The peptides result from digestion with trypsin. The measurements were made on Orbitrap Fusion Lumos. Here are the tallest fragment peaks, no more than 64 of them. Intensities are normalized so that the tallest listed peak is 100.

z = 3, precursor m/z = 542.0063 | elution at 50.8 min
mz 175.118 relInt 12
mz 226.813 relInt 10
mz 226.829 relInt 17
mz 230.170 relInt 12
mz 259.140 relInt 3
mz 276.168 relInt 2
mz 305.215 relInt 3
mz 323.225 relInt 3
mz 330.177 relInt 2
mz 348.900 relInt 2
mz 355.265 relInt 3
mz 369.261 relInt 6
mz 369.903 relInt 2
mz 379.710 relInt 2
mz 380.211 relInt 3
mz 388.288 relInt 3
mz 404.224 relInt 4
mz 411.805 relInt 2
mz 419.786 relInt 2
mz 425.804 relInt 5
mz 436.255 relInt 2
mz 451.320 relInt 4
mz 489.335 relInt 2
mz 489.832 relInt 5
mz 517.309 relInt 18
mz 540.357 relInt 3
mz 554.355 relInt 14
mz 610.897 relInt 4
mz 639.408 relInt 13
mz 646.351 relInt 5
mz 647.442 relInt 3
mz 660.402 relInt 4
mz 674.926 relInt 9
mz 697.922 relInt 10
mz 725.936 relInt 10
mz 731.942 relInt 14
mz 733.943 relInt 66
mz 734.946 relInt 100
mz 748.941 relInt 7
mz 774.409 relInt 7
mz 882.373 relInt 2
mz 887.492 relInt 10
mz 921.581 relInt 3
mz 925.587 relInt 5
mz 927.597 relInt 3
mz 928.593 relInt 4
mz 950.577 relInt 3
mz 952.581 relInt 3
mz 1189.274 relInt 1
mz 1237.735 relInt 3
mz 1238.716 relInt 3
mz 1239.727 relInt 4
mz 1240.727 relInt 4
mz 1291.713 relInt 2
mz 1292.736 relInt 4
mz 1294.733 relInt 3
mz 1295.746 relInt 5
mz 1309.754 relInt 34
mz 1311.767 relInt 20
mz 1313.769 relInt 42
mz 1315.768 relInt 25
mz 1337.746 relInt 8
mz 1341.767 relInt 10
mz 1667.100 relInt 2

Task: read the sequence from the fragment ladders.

Charge 3+ and m/z 542.0063 put the neutral mass of the precursor at 1622.997 Da.

y series, read from the C-terminus, starting from water plus a proton (19.018):
y1 175.118: +156.100 = R
y2 276.168: +101.050 = T
y(n) 404.224: +128.056 = a gap that could be Q, or A + G
y(n) 517.309: +113.085 = L/I
y(n) 646.351: +129.042 = E
y(n) 774.409: +128.058 = Q
y(n) 887.492: +113.083 = L/I
The last y ion falls 736.51 short of MH+, which corresponds to K(+304.21) with the terminal +304.21

Together the steps give (+304.21)-K(+304.21)LQEL{128.056}TR, with each open stretch written as its mass. L stands for leucine or isoleucine, which have the same mass.

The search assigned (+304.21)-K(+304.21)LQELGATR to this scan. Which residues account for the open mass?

128.056 = GA (calculated 128.059)
The whole peptide comes to 1622.996 Da, against 1622.997 measured.

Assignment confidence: 99%
Marked peaks: [(175.118, "y1+"), (276.168, "y2+"), (404.224, "y4+"), (517.309, "y5+"), (646.351, "y6+"), (774.409, "y7+"), (887.492, "y8+"), (369.261, "b1++"), (425.804, "b2++"), (489.832, "b3++"), (554.355, "b4++"), (610.897, "b5++"), (639.408, "b6++"), (674.926, "b7++"), (259.140, "y2-NH3+"), (330.177, "y3-NH3+"), (305.215, "intact tag")]